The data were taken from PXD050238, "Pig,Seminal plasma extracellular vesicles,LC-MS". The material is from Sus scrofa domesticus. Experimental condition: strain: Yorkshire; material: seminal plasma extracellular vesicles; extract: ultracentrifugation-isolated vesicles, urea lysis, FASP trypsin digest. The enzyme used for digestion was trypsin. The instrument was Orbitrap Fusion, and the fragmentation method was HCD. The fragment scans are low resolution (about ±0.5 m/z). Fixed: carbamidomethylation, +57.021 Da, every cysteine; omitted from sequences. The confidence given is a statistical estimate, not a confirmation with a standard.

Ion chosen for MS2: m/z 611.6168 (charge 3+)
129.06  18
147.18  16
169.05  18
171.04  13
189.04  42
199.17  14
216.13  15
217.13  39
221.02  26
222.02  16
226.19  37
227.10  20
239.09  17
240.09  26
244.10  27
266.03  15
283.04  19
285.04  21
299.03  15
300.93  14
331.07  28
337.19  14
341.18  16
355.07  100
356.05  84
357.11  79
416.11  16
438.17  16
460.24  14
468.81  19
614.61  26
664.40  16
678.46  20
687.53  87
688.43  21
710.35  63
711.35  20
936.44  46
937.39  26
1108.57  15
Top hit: SENEPPAATPEPHEAEK, very strong
PTMs: none; Molecular formula: C77H117N21O31; Calculated mass: 1831.8224 Da; Precursor error: +3.3 ppm; Cleavages seen: 7 of 16; Specificity: one end was not made by the enzyme
Marked peaks: 129.06 = y1-H2O, 147.18 = y1, 189.04 = a2, 199.17 = b2-H2O, 217.13 = b2, 331.07 = b3, 460.24 = b4, 468.81 = y8(2+), 678.46 = y13-H2O(2+), 687.53 = y13(2+), 710.35 = y6, 711.35 = y6 isotope, 936.44 = y8, 937.39 = y8 isotope, 1108.57 = y10